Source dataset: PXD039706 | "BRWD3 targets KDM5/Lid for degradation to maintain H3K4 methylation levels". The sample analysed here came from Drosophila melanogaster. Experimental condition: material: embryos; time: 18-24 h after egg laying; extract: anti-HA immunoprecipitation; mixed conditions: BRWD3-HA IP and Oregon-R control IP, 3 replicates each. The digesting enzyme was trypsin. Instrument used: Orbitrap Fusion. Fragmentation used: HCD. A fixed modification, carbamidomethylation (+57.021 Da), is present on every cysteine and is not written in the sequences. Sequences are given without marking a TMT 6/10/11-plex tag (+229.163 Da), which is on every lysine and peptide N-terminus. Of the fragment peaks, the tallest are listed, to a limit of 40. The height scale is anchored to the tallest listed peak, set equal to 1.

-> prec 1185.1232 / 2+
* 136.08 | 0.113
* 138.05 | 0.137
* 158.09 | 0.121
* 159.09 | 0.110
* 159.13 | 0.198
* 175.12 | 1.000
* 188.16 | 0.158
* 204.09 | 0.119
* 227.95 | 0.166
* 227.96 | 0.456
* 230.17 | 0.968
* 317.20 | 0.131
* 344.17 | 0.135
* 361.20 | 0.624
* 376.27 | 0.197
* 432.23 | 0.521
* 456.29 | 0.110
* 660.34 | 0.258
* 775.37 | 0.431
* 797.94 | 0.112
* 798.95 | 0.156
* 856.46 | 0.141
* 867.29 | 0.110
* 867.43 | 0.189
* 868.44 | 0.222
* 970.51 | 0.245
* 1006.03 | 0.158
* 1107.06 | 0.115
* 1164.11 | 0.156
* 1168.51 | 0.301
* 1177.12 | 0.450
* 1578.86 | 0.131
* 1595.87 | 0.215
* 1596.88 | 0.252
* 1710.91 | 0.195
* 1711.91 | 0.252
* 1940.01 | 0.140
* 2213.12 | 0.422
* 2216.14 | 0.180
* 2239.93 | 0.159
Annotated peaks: 175.12 y1 | 361.20 y2 | 867.43 y6 | 797.94 y10++ | 317.20 b1 | 432.23 b2 | 660.34 b4 | 775.37 b5 | 158.09 y1-NH3 | 344.17 y2-NH3 | 136.08 Y immonium | 159.09 W immonium | 230.17 intact tag
Call: SDLDDQLKEYITEWR [99%]
Mods: only the fixed ones | Elemental formula: C100[13C]8H167N23[15N]2O34 | Calculated mass: 2368.2316 Da | Cleavages seen: 7 of 14 | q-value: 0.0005 | Observed mass: 2368.232 Da